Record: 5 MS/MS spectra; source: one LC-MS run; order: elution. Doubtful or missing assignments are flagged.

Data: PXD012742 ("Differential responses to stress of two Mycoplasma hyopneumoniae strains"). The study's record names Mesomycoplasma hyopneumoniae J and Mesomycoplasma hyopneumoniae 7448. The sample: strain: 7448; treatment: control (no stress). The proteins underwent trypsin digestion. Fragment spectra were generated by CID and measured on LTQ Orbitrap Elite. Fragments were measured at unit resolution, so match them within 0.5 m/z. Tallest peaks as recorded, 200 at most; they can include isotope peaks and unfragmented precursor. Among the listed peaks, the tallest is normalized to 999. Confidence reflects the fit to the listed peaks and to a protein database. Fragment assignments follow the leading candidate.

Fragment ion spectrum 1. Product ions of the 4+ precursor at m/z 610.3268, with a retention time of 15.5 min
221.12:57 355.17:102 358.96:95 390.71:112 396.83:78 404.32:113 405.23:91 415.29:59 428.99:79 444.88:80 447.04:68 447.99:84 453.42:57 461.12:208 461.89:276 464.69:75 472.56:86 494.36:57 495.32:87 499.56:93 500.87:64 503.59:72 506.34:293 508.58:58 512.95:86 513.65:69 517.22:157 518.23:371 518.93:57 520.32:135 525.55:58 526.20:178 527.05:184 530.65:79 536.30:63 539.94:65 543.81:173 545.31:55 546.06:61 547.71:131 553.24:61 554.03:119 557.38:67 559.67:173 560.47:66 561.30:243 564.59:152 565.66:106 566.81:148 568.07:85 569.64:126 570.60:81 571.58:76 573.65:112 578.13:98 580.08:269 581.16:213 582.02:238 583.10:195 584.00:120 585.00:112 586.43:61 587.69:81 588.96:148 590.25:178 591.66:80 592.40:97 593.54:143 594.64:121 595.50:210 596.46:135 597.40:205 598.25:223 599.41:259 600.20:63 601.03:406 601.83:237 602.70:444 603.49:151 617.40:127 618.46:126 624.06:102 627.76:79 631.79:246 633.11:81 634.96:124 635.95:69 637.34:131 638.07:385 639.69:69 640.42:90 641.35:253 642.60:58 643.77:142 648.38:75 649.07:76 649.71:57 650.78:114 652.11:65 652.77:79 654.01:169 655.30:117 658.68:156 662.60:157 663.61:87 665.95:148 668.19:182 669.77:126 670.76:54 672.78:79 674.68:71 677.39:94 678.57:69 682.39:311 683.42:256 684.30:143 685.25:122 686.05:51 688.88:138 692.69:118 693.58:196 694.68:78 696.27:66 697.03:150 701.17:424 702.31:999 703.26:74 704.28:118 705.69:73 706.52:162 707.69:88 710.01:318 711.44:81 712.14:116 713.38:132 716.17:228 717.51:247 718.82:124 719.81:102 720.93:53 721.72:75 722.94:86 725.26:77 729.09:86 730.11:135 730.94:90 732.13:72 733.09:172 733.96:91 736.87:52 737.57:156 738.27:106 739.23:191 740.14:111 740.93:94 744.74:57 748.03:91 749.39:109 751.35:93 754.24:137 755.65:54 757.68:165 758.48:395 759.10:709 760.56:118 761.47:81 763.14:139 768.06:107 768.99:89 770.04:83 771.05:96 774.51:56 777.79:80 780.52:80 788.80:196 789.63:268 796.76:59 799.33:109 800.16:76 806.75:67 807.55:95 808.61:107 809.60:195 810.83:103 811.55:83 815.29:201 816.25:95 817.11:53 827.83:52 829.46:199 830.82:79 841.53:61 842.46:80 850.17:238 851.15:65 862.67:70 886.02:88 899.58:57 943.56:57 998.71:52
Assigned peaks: 561.30 y5, 648.38 y6 +S, 638.07 y13²⁺, 702.31 y14²⁺ +E, 759.10 y15²⁺ +L, 518.23 b9²⁺, 748.03 b13²⁺
Potential peptides: {"HKSTEIILLEDSKPGAASSPQ[Deamidated]TK": 0.75, "HKSTEIILLEDSKPGAASSPQTK at M+1": 0.15}

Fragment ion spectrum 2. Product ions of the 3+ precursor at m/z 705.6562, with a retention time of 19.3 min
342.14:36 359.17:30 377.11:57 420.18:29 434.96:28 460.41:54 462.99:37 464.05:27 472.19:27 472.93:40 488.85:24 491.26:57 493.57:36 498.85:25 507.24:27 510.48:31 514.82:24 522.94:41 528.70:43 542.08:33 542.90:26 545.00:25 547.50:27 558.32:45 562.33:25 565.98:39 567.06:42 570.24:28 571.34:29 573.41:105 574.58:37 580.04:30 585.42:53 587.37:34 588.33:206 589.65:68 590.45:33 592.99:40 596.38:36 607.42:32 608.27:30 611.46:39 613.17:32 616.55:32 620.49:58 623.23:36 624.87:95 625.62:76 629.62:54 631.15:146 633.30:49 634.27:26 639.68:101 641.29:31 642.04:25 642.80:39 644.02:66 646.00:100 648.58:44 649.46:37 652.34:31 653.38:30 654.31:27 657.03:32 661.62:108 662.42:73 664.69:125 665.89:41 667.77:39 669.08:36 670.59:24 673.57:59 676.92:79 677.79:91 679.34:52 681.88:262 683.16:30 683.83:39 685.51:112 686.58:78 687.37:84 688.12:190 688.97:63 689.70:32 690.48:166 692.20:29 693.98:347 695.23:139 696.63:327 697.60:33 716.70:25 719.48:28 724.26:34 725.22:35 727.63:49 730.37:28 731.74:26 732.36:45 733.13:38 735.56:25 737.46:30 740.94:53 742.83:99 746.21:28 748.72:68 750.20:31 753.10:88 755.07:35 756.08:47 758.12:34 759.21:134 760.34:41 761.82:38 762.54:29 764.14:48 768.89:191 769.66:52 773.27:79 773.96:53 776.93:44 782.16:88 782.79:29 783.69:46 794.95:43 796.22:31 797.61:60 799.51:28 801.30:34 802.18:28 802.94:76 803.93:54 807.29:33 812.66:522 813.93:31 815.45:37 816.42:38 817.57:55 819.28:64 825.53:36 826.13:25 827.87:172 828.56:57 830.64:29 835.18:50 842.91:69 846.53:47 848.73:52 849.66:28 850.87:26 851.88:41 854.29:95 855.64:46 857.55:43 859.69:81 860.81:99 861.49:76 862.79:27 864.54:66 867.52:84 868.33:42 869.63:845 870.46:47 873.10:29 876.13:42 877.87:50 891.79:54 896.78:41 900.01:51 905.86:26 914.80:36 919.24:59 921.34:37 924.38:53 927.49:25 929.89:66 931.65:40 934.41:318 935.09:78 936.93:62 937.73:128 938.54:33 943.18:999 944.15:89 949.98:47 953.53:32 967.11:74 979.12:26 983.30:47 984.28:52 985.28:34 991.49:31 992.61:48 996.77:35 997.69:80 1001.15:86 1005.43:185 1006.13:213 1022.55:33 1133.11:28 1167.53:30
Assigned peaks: 588.33 y5, 816.42 y7 +DI, 573.41 y10²⁺ +SKN, 631.15 y11²⁺ +D, 695.23 y12²⁺ +E, 768.89 y13²⁺ +F, 812.66 y14²⁺ +S, 869.63 y15²⁺ +N, 943.18 y16²⁺ +F, 854.29 b7, 827.87 b14²⁺
Potential peptides: {"NDFNSFEDSKNDIQNQAK at M+1": 0.98}
Chemical formula: C88H132N26O35
Calculated monoisotopic mass: 2112.9348 Da
Intensity explained: 25%

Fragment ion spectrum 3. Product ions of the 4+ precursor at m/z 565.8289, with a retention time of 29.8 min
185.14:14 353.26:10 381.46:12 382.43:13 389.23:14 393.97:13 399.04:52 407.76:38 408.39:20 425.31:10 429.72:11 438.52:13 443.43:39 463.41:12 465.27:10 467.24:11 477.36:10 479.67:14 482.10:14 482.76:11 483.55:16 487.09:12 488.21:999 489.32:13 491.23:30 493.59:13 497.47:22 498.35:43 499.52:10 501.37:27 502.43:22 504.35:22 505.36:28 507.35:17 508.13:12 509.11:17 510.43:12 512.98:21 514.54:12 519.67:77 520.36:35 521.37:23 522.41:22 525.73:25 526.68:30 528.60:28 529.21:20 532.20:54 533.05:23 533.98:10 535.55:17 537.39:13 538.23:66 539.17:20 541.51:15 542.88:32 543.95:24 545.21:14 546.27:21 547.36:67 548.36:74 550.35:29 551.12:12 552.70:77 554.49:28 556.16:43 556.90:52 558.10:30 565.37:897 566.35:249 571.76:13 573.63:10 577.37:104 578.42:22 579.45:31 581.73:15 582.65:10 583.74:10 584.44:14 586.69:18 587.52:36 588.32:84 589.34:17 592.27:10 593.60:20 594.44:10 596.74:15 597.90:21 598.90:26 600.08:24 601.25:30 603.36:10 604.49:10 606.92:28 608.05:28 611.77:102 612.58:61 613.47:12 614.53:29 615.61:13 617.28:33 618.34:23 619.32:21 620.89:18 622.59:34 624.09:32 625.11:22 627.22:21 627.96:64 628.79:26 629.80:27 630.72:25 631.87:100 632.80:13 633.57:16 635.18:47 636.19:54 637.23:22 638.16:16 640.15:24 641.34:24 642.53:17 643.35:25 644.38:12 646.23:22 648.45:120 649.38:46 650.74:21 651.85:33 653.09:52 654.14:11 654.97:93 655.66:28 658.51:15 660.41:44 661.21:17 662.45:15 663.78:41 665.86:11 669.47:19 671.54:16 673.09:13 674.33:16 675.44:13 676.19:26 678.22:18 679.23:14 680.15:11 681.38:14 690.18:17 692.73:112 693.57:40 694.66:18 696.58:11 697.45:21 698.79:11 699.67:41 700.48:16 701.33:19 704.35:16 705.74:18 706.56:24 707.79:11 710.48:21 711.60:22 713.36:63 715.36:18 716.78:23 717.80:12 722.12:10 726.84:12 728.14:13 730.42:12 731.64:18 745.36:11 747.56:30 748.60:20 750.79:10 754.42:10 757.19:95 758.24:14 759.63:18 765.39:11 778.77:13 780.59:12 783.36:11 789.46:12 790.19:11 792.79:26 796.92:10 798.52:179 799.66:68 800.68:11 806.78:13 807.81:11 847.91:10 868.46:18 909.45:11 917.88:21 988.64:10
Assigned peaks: 520.36 y4, 577.37 y5 +G, 648.45 y6 +A, 747.56 y7 +V, 488.21 y13³⁺, 654.97 y18³⁺, 798.52 b8, 757.19 b14²⁺, 692.73 y19³⁺ or b13²⁺, 578.42 y5 13C, 649.38 y6 13C, 799.66 b8 13C
Potential peptides: {"ALLKVSADYRPGLKVAGMLTR at M+1": 0.98}
Chemical formula: C101H175N29O27S
Calculated monoisotopic mass: 2258.2933 Da
Intensity explained: 26%

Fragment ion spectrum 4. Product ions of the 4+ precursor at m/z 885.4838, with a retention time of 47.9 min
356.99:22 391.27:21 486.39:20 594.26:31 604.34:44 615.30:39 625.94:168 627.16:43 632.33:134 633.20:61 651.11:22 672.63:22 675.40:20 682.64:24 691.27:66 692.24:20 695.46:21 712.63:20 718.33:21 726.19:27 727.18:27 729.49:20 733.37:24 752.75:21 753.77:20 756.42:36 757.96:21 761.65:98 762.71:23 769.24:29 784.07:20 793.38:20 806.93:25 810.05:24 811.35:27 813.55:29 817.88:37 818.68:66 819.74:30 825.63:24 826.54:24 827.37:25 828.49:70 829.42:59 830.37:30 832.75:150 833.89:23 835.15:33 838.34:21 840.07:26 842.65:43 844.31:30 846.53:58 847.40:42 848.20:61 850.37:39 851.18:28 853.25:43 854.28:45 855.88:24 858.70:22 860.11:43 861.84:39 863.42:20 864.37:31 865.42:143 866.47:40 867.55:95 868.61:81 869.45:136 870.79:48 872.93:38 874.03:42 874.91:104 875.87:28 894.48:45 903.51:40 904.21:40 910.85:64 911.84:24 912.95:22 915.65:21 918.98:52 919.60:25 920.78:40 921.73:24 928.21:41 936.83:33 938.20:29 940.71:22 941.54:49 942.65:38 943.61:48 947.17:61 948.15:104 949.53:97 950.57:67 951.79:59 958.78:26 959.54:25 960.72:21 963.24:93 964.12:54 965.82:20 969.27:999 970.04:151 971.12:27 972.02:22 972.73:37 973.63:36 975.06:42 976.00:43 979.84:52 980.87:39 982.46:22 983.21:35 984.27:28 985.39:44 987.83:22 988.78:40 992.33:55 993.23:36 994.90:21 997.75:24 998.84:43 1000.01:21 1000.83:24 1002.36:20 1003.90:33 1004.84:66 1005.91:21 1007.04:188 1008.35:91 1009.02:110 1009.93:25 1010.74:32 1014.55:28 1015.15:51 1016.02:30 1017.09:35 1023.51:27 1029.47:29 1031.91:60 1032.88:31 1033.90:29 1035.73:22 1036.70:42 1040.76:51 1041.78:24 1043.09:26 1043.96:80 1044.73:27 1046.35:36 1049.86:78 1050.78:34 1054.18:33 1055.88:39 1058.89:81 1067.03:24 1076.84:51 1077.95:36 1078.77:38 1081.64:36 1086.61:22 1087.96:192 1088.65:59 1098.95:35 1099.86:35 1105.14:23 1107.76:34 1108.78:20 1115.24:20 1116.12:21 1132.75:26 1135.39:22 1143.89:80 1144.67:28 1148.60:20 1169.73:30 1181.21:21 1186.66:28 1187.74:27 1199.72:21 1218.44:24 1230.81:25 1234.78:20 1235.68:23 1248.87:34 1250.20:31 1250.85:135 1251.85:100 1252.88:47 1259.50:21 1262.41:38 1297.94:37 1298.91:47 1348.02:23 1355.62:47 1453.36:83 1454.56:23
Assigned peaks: 941.54 y7, 1250.85 y10 +PLV, 625.94 y10²⁺, 761.65 y13²⁺ +ASI, 865.42 y23³⁺, 1453.36 y26²⁺ +PVD, 969.27 y26³⁺, 1007.04 y27³⁺ +I, 391.27 b3 +FKD, 632.33 b5 +QI, 729.49 b6 +P, 1014.55 b9 +VDA, 1008.35 b18²⁺, 949.53 b26³⁺, 1087.96 b20²⁺ or y29³⁺, 633.20 b5 13C, 942.65 y7 13C, 1251.85 y10 13C
Potential peptides: {"FKDQIPVDASGN[Deamidated]ISDKWLASIPLVIHQQM[Oxidation]LR at M+2": 0.80, "FKDQIPVDASGNISDKWLASIPLVIHQQM[Oxidation]LR at M+3": 0.10}

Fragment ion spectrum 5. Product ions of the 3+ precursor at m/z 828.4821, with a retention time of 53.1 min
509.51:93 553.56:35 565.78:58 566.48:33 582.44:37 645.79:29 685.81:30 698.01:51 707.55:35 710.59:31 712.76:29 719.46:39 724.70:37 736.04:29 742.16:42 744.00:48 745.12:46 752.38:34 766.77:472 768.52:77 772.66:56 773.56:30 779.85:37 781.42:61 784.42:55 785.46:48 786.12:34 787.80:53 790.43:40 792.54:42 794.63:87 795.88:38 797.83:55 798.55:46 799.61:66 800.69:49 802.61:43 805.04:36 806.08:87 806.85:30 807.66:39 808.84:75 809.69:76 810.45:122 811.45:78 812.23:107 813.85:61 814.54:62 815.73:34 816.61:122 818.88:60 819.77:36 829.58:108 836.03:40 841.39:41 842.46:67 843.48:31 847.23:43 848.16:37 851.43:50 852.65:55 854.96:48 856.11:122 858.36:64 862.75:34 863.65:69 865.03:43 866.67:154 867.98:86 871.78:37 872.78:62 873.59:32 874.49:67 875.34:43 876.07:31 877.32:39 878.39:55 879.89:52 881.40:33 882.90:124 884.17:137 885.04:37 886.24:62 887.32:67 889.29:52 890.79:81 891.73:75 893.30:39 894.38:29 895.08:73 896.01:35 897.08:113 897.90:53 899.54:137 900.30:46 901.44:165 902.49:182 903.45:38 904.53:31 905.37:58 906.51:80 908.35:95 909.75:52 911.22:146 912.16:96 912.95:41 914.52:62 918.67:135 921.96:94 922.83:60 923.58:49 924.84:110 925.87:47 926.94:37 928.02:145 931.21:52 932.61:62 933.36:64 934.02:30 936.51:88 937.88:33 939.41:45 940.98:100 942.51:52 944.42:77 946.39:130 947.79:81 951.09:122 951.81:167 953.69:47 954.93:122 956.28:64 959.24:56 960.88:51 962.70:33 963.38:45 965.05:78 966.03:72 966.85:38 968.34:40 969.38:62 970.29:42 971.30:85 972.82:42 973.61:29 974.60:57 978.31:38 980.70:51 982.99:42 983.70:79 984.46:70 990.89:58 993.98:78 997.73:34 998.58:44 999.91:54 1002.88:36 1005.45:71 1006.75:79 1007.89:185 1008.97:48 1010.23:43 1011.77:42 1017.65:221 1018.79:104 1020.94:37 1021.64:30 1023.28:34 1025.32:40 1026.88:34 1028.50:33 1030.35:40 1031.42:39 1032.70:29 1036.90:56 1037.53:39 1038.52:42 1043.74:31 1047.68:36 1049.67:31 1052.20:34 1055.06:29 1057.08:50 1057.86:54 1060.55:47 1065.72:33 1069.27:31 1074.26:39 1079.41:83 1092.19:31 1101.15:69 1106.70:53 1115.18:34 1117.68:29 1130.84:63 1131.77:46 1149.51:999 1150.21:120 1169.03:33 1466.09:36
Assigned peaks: 1017.65 y9, 509.51 y9²⁺, 794.63 y14²⁺, 901.44 y16²⁺ +TI, 1007.89 y18²⁺ +IV, 1149.51 y21²⁺ +PSV, 766.77 y21³⁺, 582.44 b6, 902.49 y8-H2O, 1018.79 y9 13C
Potential peptides: {"GKPSVIVTITENILPNLKEFAAK at M+1": 0.75, "GKPSVIVTITEN[Deamidated]ILPNLKEFAAK": 0.20}